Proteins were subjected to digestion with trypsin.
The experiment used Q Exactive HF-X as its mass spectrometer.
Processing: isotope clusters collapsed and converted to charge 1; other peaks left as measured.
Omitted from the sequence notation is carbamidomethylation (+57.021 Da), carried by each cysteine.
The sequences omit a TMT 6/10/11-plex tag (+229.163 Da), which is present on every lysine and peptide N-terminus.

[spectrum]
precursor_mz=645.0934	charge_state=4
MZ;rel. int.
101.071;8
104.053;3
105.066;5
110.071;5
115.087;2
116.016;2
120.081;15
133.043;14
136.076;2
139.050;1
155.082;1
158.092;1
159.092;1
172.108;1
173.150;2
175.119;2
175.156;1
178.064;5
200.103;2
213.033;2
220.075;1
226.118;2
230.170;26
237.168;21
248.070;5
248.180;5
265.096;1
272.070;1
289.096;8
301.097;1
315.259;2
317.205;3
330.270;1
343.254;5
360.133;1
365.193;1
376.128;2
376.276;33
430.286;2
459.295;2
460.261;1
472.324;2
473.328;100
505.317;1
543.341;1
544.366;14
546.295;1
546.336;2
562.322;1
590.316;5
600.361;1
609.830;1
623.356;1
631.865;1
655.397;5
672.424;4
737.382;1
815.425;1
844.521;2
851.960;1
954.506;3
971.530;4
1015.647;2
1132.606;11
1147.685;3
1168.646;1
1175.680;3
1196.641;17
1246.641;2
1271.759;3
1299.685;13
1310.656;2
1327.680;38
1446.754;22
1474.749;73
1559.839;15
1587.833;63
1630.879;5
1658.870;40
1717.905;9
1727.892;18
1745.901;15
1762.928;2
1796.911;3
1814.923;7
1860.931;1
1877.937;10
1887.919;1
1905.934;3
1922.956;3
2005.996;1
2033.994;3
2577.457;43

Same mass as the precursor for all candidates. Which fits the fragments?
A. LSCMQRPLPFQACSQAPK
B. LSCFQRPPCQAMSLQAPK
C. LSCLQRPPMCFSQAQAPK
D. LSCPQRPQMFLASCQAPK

Answer: D, LSCPQRPQMFLASCQAPK.

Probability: 99%
What each peak is:
m/z 376.276: y(1)
m/z 473.328: y(2)
m/z 237.168: y(2)++
m/z 544.366: y(3)
m/z 672.424: y(4)
m/z 1762.928: y(13)
m/z 343.254: b(1)
m/z 430.286: b(2)
m/z 590.316: b(3)
m/z 815.425: b(5)
m/z 971.530: b(6)
m/z 1196.641: b(8)
m/z 1327.680: b(9)
m/z 1474.749: b(10)
m/z 1587.833: b(11)
m/z 1658.870: b(12)
m/z 1745.901: b(13)
m/z 1905.934: b(14)
m/z 2033.994: b(15)
m/z 655.397: y(4)-NH3
m/z 954.506: b(6)-NH3
m/z 1310.656: b(9)-NH3
m/z 1727.892: b(13)-H2O
m/z 1887.919: b(14)-H2O
m/z 315.259: a(1)
m/z 562.322: a(3)
m/z 1168.646: a(8)
m/z 1299.685: a(9)
m/z 1446.754: a(10)
m/z 1559.839: a(11)
m/z 1630.879: a(12)
m/z 1717.905: a(13)
m/z 1877.937: a(14)
m/z 2005.996: a(15)
m/z 172.108: QA-CO internal
m/z 200.103: QA internal
m/z 220.075: SC-CO internal
m/z 226.118: PQ internal
m/z 248.070: SC internal
m/z 289.096: CQ internal
m/z 360.133: CQA internal
m/z 376.128: SCQ internal
m/z 101.071: imm(Q)
m/z 104.053: imm(M)
m/z 120.081: imm(F)
m/z 133.043: imm(C(cam))
m/z 230.170: cleaved tag